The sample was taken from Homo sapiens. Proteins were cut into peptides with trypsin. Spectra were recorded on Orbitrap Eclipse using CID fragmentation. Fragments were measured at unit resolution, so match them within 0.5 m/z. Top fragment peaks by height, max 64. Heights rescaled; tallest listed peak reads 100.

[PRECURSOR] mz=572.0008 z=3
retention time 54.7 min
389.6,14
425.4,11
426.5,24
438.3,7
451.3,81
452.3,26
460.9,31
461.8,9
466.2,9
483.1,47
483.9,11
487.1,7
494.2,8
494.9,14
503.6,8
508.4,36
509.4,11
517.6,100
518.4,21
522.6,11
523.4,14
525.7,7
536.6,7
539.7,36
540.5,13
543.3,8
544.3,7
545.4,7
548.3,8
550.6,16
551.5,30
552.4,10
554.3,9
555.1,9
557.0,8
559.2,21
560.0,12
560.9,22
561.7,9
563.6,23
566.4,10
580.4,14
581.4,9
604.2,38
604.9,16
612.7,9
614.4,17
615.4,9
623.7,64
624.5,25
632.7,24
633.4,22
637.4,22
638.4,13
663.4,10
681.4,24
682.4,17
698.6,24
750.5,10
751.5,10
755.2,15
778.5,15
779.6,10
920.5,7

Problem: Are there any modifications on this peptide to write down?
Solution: Yep: a TMTpro tag on the N-terminus and a TMTpro tag on K11.

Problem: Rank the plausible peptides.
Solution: [TMTpro]-SDGTIAAITEK[TMTpro] (99%)

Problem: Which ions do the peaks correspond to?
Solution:
  389.6 b5^2+
  425.4 b6^2+
  451.3 y1
  452.3 y1 isotope
  460.9 b7^2+
  508.4 b8-H2O^2+
  517.6 b8^2+
  525.7 y7^2+
  580.4 y2
  604.2 y9^2+
  663.4 y3-H2O
  681.4 y3
  778.5 b5
  920.5 b7

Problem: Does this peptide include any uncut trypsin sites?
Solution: Count: 0.

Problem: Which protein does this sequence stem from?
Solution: Sodium- and chloride-dependent GABA transporter 3 (SLC6A11, P48066), residues 618 to 628.

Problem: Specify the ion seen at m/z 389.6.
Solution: Peak m/z 389.6 -> b5^2+: the first 5 residues (SDGTI), charge 2+.